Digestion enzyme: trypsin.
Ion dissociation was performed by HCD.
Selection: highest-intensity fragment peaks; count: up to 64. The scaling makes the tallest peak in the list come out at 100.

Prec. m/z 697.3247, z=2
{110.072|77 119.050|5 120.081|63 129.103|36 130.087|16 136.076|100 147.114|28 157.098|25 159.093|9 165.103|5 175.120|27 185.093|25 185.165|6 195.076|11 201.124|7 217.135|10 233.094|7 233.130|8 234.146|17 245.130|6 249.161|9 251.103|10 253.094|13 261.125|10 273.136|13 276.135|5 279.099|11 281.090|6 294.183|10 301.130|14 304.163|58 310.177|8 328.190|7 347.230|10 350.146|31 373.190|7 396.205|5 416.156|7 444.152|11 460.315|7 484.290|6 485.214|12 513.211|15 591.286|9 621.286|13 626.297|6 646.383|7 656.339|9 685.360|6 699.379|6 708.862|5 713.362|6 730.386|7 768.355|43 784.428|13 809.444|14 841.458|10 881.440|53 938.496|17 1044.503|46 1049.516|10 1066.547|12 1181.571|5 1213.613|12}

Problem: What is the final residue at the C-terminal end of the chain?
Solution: Arginine, i.e. R.

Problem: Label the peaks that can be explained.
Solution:
y1	175.120
y2	304.163
y5	621.286
y6	768.355
y7	881.440
y8	1044.503
y9	1181.571
y9++	591.286
b3	350.146
b4	513.211
b5	626.297
b2-H2O	195.076
a2	185.093
a4	485.214
DH internal	253.094
HY-CO internal	273.136
HY internal	301.130
DHY internal	416.156
H immonium	110.072
F immonium	120.081
Y immonium	136.076

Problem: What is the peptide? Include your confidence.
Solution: {"PDHYIFTTDER": "99%"}

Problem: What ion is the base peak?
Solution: The peak at m/z 136.076 is Y immonium: the immonium ion of tyrosine.

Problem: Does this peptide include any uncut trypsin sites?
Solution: No.